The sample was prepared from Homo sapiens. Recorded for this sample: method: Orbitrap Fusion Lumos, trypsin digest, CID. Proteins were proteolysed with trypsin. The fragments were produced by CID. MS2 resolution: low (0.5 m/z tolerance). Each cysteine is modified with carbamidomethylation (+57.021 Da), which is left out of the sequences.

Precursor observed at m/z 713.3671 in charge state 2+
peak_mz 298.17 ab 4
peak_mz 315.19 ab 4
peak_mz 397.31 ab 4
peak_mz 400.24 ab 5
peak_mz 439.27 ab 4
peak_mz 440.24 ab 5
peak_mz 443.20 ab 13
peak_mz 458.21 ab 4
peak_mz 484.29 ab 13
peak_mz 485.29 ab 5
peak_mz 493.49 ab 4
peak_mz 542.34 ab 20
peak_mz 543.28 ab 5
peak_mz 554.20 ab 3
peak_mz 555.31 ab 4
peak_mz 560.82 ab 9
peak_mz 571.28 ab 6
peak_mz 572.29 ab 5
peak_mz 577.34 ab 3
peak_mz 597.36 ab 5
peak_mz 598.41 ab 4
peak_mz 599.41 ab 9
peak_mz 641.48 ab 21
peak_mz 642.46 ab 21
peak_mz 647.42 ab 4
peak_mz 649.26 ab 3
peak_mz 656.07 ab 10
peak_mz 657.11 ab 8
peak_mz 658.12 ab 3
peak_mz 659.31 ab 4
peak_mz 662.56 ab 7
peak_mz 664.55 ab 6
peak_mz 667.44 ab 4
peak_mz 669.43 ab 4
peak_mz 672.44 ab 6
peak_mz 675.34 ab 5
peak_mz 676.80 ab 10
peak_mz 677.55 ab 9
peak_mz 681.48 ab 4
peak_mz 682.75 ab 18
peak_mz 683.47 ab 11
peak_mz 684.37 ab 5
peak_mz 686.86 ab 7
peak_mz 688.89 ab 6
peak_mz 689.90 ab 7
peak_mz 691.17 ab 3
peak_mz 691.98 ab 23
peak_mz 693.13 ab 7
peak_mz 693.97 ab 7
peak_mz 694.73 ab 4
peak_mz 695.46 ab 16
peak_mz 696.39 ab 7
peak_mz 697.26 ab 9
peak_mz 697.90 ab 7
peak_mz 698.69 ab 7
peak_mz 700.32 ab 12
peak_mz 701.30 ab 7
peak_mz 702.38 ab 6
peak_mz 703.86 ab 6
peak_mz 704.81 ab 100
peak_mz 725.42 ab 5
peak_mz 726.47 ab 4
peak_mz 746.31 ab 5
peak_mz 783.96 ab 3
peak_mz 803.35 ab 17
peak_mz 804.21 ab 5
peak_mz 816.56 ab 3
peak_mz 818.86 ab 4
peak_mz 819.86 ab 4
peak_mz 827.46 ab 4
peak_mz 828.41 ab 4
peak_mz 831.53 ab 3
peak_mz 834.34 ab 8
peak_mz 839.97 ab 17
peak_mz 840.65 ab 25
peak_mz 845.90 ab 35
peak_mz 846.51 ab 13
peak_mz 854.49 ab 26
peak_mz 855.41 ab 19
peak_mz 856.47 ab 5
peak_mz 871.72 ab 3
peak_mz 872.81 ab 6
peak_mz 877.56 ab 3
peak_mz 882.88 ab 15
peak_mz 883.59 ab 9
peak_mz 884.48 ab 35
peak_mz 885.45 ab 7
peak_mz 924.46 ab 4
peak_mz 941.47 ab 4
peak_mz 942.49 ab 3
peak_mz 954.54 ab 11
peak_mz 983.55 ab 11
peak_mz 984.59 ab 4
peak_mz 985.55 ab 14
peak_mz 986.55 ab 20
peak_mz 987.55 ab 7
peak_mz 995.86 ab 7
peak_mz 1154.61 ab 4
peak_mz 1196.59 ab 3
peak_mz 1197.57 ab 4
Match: [Carbamyl]-VYHVGLGDAAQPR
Assignment confidence: high
Modified residues: carbamylation on the N-terminus
Calculated monoisotopic mass: 1424.7161 Da
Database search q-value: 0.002
Taxon: Homo sapiens
Precursor neutral mass: 1424.720 Da
Peak assignments:
parent-H2O^2+	704.81
y9	884.48
y12^2+	642.46
y5 or b4	542.34
b3	443.20
y10	983.55
y11^2+	560.82
b5	599.41
y9 M+1	885.45
a5	571.28
y3	400.24
y8	827.46
y10 M+1	984.59
b11	1154.61